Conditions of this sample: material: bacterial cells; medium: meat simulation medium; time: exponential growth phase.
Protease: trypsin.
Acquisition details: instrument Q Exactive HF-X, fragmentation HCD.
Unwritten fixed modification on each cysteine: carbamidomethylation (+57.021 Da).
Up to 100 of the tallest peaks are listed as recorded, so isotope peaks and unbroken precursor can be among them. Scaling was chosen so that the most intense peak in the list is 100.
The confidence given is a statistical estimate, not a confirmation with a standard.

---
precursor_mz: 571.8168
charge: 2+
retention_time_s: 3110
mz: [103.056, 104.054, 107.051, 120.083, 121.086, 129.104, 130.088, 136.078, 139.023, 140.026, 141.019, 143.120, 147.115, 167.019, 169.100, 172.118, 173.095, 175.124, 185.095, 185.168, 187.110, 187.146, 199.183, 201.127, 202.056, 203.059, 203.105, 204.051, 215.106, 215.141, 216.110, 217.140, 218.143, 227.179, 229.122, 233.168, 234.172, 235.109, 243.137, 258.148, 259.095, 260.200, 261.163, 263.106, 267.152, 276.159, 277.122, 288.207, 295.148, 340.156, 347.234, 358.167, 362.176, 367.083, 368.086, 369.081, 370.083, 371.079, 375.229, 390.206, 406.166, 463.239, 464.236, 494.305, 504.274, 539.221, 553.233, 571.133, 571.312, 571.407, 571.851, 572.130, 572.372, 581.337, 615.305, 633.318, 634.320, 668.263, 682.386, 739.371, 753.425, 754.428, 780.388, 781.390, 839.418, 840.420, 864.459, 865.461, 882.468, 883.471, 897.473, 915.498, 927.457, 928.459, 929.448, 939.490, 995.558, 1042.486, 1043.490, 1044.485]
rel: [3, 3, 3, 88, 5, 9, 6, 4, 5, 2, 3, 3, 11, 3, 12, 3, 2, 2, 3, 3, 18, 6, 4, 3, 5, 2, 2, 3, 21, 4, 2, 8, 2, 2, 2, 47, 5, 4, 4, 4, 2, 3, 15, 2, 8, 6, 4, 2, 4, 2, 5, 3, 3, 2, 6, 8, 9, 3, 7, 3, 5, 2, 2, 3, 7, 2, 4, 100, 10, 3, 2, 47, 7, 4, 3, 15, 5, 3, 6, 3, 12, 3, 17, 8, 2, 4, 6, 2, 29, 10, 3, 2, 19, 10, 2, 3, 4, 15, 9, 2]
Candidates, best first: {"FLEATSFSLK": "99%"}
Elemental formula: C54H83N11O16; Precursor error: +15.0 ppm; Explained intensity: 34%; Measured neutral mass: 1141.619 Da; Order not shown by the fragments: none
Ions assigned:
120.083 imm. F
121.086 imm. F isotope
129.104 y1-H2O
130.088 y1-NH3
147.115 y1
233.168 a2
234.172 a2 isotope
260.200 y2
261.163 b2
347.234 y3
390.206 b3
494.305 y4
581.337 y5
682.386 y6
753.425 y7
754.428 y7 isotope
864.459 y8-H2O
865.461 y8-H2O isotope
882.468 y8
883.471 y8 isotope
995.558 y9
Likely also present: VDFFEEVEK [z=2] - b2 215.106, y2 276.159, b3 362.176, y3 375.229, y4 504.274, y5 633.318, y6 780.388, y7 927.457, y8 1042.486